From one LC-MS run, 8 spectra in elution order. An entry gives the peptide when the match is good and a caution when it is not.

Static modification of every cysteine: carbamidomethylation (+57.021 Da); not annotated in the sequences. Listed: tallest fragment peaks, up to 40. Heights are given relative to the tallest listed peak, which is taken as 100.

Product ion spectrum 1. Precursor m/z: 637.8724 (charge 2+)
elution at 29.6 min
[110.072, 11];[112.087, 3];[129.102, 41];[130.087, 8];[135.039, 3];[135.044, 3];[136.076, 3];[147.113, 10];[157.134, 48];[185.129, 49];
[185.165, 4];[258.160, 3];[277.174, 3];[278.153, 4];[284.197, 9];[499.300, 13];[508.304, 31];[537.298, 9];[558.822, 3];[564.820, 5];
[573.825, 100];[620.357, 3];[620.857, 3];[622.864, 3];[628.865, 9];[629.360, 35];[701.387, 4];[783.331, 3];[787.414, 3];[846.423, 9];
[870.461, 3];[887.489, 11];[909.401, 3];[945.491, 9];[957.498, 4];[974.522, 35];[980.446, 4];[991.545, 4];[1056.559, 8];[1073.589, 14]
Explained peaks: {"147.11": "y1", "278.15": "y2", "991.55": "y8", "185.13": "b2", "284.20": "b3", "499.30": "b9²⁺", "564.82": "b10²⁺", "129.10": "y1-H2O", "130.09": "y1-NH3", "701.39": "y5-NH3", "887.49": "y7-NH3", "974.52": "y8-NH3", "1073.59": "y9-NH3", "537.30": "y9-NH3²⁺", "157.13": "a2", "628.87": "precursor-H2O²⁺", "629.36": "precursor-NH3²⁺", "112.09": "imm(R-NH3)"}
Candidates, best first:
#1 ALVSSVRQRMK (90%)
Mods: none
Elemental formula: C53H99N19O15S
Theoretical neutral mass: 1273.7289 Da
Taxon: Mus musculus
Order taken from the database: A1-L2, S4-R9

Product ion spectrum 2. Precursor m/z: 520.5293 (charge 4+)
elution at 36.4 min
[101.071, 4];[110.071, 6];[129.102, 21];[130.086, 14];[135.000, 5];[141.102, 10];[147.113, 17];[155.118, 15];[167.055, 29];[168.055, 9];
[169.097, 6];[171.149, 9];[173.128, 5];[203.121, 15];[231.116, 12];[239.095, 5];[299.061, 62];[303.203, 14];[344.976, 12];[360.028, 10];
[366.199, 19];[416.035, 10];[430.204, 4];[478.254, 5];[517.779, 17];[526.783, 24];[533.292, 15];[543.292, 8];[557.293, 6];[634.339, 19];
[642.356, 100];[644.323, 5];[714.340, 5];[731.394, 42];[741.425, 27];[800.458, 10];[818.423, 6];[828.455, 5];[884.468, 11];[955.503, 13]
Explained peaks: {"147.11": "y1", "884.47": "y8", "955.50": "y9", "478.25": "y9²⁺", "526.78": "y10²⁺", "714.34": "b7", "129.10": "y1-H2O", "130.09": "y1-NH3", "517.78": "y10-H2O²⁺", "101.07": "imm(Q)", "110.07": "imm(H)"}
Candidates, best first:
#1 LTQQAGDLTVPAGGQRTHTK (90%)
Mods: none
Elemental formula: C87H147N29O30
Theoretical neutral mass: 2078.0869 Da
Taxon: Mus musculus
Order taken from the database: L1-D7, L8-V10, G13-T19

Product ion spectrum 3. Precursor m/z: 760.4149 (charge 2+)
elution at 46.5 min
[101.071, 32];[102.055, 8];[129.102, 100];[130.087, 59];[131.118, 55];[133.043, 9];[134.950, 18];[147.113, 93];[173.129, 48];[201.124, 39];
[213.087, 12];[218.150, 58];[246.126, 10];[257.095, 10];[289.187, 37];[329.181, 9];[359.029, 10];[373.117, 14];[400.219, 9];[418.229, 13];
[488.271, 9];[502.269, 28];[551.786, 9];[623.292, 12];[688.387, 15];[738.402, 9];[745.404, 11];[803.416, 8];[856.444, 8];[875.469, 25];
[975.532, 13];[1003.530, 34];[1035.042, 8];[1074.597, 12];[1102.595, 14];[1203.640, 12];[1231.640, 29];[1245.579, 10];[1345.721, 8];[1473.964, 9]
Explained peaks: {"147.11": "y1", "218.15": "y2", "289.19": "y3", "418.23": "y4", "201.12": "b2", "329.18": "b3", "875.47": "b7", "1003.53": "b9", "502.27": "b9²⁺", "1102.60": "b10", "1231.64": "b11", "129.10": "y1-H2O", "130.09": "y1-NH3", "400.22": "y4-H2O", "173.13": "a2", "975.53": "a9", "1074.60": "a10", "1203.64": "a11", "101.07": "imm(Q)", "102.06": "imm(E)"}
Candidates, best first:
#1 TVQYRVQGAVEAAK (99%)
Mods: none
Elemental formula: C66H110N20O21
Theoretical neutral mass: 1518.8154 Da
Taxon: Mus musculus
Order taken from the database: T1-V2, Y4-Q7, G8-A9

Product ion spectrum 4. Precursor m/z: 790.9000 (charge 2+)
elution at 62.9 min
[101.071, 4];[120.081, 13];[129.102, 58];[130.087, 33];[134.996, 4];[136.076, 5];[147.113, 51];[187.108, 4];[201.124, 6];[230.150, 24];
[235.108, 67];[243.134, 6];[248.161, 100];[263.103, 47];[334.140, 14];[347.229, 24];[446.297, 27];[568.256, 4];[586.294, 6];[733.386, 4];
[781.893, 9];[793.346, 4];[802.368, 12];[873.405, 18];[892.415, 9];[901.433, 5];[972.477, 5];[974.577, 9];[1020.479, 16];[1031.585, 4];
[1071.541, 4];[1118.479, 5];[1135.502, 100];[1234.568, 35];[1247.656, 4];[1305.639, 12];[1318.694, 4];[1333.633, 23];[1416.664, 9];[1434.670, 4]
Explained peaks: {"147.11": "y1", "248.16": "y2", "347.23": "y3", "446.30": "y4", "1031.59": "y9", "1247.66": "y11", "1318.69": "y12", "733.39": "y13²⁺", "263.10": "b2", "334.14": "b3", "793.35": "b7", "892.42": "b8", "1020.48": "b9", "1135.50": "b10", "568.26": "b10²⁺", "1234.57": "b11", "1333.63": "b12", "129.10": "y1-H2O", "130.09": "y1-NH3", "230.15": "y2-H2O", "1118.48": "b10-NH3", "1416.66": "b13-H2O", "235.11": "a2", "1305.64": "a12", "781.89": "precursor-H2O²⁺", "201.12": "int VT", "101.07": "imm(Q)", "120.08": "imm(F)"}
Candidates, best first:
#1 DFASESRVQDVVTK (98%)
Mods: none
Elemental formula: C67H109N19O25
Theoretical neutral mass: 1579.7842 Da
Taxon: Mus musculus
Order taken from the database: S4-E5, S6-R7

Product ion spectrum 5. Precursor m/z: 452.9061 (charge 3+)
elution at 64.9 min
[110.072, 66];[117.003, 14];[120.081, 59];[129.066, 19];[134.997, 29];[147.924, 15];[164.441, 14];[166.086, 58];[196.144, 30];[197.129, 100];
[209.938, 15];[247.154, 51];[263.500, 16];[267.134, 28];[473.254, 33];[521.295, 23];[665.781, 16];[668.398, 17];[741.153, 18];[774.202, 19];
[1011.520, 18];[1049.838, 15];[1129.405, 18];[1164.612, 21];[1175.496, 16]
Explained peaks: {"166.09": "y1", "267.13": "y2", "521.30": "int IRNH", "110.07": "imm(H)", "120.08": "imm(F)"}
Candidates, best first:
#1 QINDIRNHVTF (60%)
#2 none of these (40%)

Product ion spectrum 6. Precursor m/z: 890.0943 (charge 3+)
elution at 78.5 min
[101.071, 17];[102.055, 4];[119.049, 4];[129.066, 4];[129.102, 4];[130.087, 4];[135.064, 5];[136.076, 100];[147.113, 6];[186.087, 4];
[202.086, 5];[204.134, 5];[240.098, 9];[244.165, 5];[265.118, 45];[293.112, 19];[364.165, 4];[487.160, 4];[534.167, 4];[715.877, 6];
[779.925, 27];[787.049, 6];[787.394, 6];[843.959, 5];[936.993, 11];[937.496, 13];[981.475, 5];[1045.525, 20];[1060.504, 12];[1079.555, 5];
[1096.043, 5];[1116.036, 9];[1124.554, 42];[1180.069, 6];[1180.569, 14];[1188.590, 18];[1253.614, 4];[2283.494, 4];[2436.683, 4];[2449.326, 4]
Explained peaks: {"147.11": "y1", "204.13": "y2", "364.17": "y3", "779.93": "y14²⁺", "843.96": "y15²⁺", "936.99": "y16²⁺", "1045.53": "y18²⁺", "1096.04": "y19²⁺", "1124.55": "y20²⁺", "1188.59": "y21²⁺", "293.11": "b2", "129.10": "y1-H2O", "130.09": "y1-NH3", "1116.04": "y20-NH3²⁺", "1180.07": "y21-NH3²⁺", "265.12": "a2", "186.09": "int QG", "101.07": "imm(Q)", "102.06": "imm(E)", "136.08": "imm(Y)", "937.50": "y16²⁺ iso1", "1180.57": "y21-NH3²⁺ iso1"}
Candidates, best first:
#1 YEQGTGCWQGPNRSTTVRLLCGK (90%)
Mods: only the fixed ones
Elemental formula: C112H178N36O36S2
Theoretical neutral mass: 2667.2646 Da
Taxon: Mus musculus
Order taken from the database: Y1-E2, G6-C7, G10-L20

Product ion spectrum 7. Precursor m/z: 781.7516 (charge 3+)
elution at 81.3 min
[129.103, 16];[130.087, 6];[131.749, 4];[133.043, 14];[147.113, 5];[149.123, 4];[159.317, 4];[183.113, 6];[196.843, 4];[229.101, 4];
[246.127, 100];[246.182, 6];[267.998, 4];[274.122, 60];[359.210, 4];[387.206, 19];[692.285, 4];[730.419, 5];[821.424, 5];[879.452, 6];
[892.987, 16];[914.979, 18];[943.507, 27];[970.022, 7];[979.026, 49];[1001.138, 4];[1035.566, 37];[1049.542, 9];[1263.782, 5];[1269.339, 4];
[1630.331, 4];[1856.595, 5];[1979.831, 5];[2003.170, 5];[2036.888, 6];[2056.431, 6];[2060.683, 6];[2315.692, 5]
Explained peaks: {"147.11": "y1", "246.18": "y2", "730.42": "y7", "892.99": "y18²⁺", "943.51": "y19²⁺", "979.03": "y20²⁺", "1035.57": "y21²⁺", "274.12": "b2", "387.21": "b3", "1049.54": "b21²⁺", "129.10": "y1-H2O", "130.09": "y1-NH3", "970.02": "y20-H2O²⁺", "133.04": "a1", "246.13": "a2", "359.21": "a3"}
Candidates, best first:
#1 CLIATGGTPRSLSAIDRAGAEVK (90%)
Mods: only the fixed ones
Elemental formula: C98H171N31O33S
Theoretical neutral mass: 2342.2376 Da
Taxon: Mus musculus
Order taken from the database: C1-L2, G6-D16, R17-E21

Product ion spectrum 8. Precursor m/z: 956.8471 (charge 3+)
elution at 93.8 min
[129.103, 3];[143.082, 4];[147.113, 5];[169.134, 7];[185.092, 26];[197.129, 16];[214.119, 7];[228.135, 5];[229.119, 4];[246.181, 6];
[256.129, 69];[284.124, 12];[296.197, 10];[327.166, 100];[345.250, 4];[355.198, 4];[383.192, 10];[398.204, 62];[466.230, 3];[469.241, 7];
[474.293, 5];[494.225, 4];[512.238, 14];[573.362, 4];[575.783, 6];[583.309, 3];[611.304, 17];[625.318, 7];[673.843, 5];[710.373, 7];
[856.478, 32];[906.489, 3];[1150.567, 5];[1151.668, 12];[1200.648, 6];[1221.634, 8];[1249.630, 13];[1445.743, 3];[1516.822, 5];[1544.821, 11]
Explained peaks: {"147.11": "y1", "246.18": "y2", "345.25": "y3", "474.29": "y4", "573.36": "y5", "856.48": "y8", "1151.67": "y11", "1200.65": "y26²⁺", "185.09": "b2", "256.13": "b3", "327.17": "b4", "398.20": "b5", "469.24": "b6", "129.10": "y1-H2O", "228.14": "a3", "143.08": "int AA", "169.13": "int VP-CO", "197.13": "int VP", "214.12": "int AAA", "229.12": "int EV", "284.12": "int GEP", "296.20": "int VVP", "383.19": "int VPGE", "512.24": "int PGEVE", "611.30": "int PGEVEV"}
Candidates, best first:
#1 (+42.01)-AAAAAAPGGGGGEPRGTAGVVPVVPGEVEVVK (90%)
Mods: acetylation on the N-terminus
Elemental formula: C125H206N36O41
Theoretical neutral mass: 2867.5141 Da
Taxon: Mus musculus
Order taken from the database: A1-A2, P7-V21, P22-V24, P25-E27

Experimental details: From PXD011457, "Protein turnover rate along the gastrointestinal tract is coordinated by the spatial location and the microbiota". Sample from Mus musculus. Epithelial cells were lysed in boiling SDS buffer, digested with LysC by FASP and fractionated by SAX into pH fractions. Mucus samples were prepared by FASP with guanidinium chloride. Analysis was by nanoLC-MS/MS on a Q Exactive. Ions fragmented via HCD.